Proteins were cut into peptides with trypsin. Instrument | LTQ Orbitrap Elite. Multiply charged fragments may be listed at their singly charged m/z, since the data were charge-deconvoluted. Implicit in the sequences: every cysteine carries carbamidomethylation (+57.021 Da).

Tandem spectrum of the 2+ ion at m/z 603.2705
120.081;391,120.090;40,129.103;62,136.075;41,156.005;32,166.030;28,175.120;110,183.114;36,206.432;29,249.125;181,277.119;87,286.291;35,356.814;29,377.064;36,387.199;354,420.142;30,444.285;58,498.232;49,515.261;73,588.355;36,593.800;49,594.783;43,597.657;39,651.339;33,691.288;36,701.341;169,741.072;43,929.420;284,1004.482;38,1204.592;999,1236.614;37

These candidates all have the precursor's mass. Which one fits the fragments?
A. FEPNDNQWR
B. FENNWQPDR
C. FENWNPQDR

Candidate B: FENNWQPDR.

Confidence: very high
Marked peaks: 120.081 = immonium F, 387.199 = y(3), 929.420 = y(7), 249.125 = a(2), 701.341 = y(5), 175.120 = y(1), 277.119 = b(2), 515.261 = y(4), 498.232 = y(4)-NH3, 691.288 = b(5)